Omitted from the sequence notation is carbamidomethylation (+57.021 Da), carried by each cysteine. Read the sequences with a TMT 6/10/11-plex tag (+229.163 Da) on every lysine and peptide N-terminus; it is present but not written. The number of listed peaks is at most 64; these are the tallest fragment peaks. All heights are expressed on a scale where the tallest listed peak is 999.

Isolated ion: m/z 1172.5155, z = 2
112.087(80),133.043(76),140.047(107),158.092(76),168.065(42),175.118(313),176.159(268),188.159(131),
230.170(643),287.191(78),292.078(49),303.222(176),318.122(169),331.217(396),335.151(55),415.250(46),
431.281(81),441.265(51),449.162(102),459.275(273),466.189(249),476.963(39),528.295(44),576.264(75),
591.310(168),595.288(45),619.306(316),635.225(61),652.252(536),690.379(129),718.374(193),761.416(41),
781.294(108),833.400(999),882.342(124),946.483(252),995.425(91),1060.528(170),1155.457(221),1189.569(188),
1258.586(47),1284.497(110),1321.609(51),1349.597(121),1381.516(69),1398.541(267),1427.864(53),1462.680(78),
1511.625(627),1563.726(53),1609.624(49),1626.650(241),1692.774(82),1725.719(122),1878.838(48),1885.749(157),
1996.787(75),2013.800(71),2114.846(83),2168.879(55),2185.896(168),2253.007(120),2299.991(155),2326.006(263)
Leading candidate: TQCVDINECLTQ[+0.9840]GEMCR
Posterior probability: 0.99
Modifications: deamidation on Q12 | Monoisotopic mass: 2343.0166 Da | Intensity explained: 82% | Taxon: Nematostella vectensis | Observed mass: 2343.016 Da | Stretches of unproven order: G13-E14
Explained peaks: y_1 +R = 175.118, y_2 +C = 335.151, y_3 +M = 466.189, y_5 +GE = 652.252, y_6 +Q[+0.9840] = 781.294, y_7 +T = 882.342, y_8 +L = 995.425, y_9 +C = 1155.457, y_10 +E = 1284.497, y_11 +N = 1398.541, y_12 +I = 1511.625, y_13 +D = 1626.650, y_14 +V = 1725.719, y_15 +C = 1885.749, y_16 +Q = 2013.800, b_1 +T = 331.217, b_2 +Q = 459.275, b_3 +C = 619.306, b_4 +V = 718.374, b_5 +D = 833.400, b_6 +I = 946.483, b_7 +N = 1060.528, b_8 +E = 1189.569, b_9 +C = 1349.597, b_10 +L = 1462.680, b_11 +T = 1563.726, b_12 +Q[+0.9840] = 1692.774, b_14 +GE = 1878.838, y_1-NH3 = 158.092, y_2-NH3 = 318.122, y_3-NH3 = 449.162, y_5-NH3 = 635.225, y_11-NH3 = 1381.516, y_13-NH3 = 1609.624, y_16-NH3 = 1996.787, b_2-H2O = 441.265, a_1 = 303.222, a_2 = 431.281, a_3 = 591.310, a_4 = 690.379, a_9 = 1321.609, int MC = 292.078, immonium R-NH3 = 112.087, immonium C(cam) = 133.043, whole tag = 230.170

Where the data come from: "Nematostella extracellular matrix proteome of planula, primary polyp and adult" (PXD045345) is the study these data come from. Source species: Nematostella vectensis. Sample details: material: decellularized mesoglea (extracellular matrix). Protein digestion was performed with trypsin. Data were collected on Q Exactive.